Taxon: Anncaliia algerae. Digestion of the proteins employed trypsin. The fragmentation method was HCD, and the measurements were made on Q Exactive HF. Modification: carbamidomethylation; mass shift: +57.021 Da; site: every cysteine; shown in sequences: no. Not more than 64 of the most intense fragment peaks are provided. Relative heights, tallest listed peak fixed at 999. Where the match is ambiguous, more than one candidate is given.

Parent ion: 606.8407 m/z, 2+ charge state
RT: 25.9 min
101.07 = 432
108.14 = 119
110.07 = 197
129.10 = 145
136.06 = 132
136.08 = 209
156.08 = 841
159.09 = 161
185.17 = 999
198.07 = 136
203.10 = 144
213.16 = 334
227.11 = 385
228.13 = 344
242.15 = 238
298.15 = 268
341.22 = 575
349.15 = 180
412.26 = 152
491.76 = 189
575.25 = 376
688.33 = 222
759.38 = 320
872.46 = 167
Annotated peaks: 156.08: y1 +H; 227.11: y2 +A; 298.15: y3 +A; 575.25: y5 +NY; 688.33: y6 +I; 759.38: y7 +A; 872.46: y8 +L; 213.16: b2 +IV; 341.22: b3 +Q; 185.17: a2; 228.13: int(VQ); 242.15: int(QL); 349.15: int(NYA); 101.07: Imm-Q; 110.07: Imm-H; 136.08: Imm-Y
Peptide candidates:
- IVQLAINYAAH, confident, 99%
Calculated monoisotopic mass: 1211.6663 Da
Measured neutral mass: 1211.667 Da